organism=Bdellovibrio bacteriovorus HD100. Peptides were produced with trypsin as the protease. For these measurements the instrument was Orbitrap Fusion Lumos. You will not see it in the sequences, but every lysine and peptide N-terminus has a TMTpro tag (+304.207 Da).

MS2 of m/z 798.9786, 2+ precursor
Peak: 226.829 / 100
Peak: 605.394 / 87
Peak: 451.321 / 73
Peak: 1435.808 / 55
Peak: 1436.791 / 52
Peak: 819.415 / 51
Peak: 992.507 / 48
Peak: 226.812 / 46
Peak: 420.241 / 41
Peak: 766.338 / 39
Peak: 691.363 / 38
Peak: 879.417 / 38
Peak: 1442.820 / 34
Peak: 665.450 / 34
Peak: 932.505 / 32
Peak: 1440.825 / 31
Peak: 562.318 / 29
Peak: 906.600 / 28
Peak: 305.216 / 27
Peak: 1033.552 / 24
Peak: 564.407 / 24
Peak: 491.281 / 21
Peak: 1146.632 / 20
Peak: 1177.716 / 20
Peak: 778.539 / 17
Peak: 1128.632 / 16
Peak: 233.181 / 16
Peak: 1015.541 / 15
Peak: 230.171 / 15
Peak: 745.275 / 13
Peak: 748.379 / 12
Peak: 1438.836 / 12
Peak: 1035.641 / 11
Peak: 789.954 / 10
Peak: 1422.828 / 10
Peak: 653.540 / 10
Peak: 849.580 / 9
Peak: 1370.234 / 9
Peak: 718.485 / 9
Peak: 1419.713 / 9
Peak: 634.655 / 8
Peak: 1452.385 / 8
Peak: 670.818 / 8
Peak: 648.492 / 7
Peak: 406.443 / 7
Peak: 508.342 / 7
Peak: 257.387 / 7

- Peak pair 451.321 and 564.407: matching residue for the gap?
  The spacing comes out at 113.086. That corresponds to leucine or isoleucine (L/I), residue mass 113.084.

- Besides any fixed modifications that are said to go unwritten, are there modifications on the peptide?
  No modification to report.

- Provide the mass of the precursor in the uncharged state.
  Computed: 1595.943 Da. Method: (m/z − 1.00728) × 2.

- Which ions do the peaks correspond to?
  451.321: y1+, 564.407: y2+, 665.450: y3+, 778.539: y4+, 849.580: y5+, 906.600: y6+, 1035.641: y7+, 1177.716: y9+, 420.241: b1+, 491.281: b2+, 562.318: b3+, 691.363: b4+, 748.379: b5+, 819.415: b6+, 932.505: b7+, 1033.552: b8+, 1146.632: b9+, 1015.541: b8-H2O+, 1128.632: b9-H2O+, 305.216: cleaved tag

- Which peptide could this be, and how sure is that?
  * DAAEGALTIK 99%

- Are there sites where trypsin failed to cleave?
  No site was missed.

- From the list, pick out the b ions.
  b1, b2, b3, b4, b5, b6, b7, b8 and b9.

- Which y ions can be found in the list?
  y1, y2, y3, y4, y5, y6, y7 and y9.